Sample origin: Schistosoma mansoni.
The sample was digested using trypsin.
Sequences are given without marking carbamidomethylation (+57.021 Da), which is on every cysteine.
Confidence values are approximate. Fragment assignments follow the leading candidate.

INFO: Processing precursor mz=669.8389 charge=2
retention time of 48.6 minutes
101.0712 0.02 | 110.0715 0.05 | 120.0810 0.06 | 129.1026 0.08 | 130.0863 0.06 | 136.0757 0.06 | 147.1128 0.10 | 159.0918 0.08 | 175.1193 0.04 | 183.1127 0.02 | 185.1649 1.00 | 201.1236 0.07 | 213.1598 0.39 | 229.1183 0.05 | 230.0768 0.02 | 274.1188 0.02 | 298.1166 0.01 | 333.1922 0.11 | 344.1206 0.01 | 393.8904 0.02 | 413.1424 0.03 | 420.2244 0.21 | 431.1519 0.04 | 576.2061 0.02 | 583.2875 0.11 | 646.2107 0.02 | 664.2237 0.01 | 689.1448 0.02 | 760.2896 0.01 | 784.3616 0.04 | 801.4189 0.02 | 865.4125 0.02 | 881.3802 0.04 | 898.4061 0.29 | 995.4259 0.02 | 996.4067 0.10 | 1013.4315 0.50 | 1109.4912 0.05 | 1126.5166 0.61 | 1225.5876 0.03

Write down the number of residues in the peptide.
A total of 11 residues.

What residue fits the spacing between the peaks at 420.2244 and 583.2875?
Between the peaks lies a gap of 163.0631, matching tyrosine (Y), for which the residue mass is 163.0633.

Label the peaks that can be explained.
y1: 147.1128
y2: 333.1922
y3: 420.2244
y4: 583.2875
y6: 784.3616
y7: 898.4061
y8: 1013.4315
y9: 1126.5166
y10: 1225.5876
b2: 213.1598
y1-18: 129.1026
y1-17: 130.0863
y7-17: 881.3802
y8-18: 995.4259
y8-17: 996.4067
y9-17: 1109.4912
a2: 185.1649
int ID-28: 201.1236
int ID: 229.1183
int DN: 230.0768
int SW: 274.1188
int DNN: 344.1206
int DNNS: 431.1519
Imm-Y: 136.0757
Imm-W: 159.0918

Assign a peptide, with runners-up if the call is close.
  LVIDNNSYSWK (very high)

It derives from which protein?
Putative heat shock protein 70 (Hsp70)-interacting protein (G4VMR7), residues 6 to 16.

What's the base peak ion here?
m/z 185.1649, ion a2, the first 2 residues (LV), charge 1+, minus CO.

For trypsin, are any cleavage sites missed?
None were missed.